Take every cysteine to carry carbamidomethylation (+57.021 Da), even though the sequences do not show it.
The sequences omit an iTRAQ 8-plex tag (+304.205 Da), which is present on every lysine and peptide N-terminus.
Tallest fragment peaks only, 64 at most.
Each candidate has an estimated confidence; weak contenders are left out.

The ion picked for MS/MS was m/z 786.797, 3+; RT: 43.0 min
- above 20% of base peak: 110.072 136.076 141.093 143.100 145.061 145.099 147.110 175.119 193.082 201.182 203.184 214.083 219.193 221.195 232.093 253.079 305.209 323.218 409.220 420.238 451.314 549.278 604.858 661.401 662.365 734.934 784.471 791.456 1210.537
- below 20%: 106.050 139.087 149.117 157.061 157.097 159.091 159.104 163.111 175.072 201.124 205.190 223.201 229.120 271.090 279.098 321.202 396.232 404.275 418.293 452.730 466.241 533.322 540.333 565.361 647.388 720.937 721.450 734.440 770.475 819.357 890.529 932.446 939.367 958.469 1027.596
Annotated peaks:
791.456  y(4)+
734.934  b(7)++
451.314  y(1)+
661.401  b(6)++
604.858  b(5)++
420.238  b(1)+
784.471  b(8)++
565.361  y(2)+
396.232  y(4)++
890.529  y(5)+
540.333  b(4)++
Top candidate: DNLKELFVPENK
Reliability: 0.98
PTMs: only the fixed ones | Monoisotopic mass: 2357.3723 Da | Matched intensity: 23% | Bonds covered: 8 of 11 | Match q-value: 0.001 | Protein: Putative bifunctional 3 (C7M84_024579, A0A423U0M4) | Protein positions: 258-269 | Order taken from the database: N2-K4, P9-E10

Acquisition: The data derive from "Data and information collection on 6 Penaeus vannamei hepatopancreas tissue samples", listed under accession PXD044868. This sample is of Penaeus vannamei origin. Conditions of this sample: material: hepatopancreas; treatment: white spot syndrome virus infection; time: 12 h post infection. Enzyme: trypsin. Instrument | Q Exactive HF.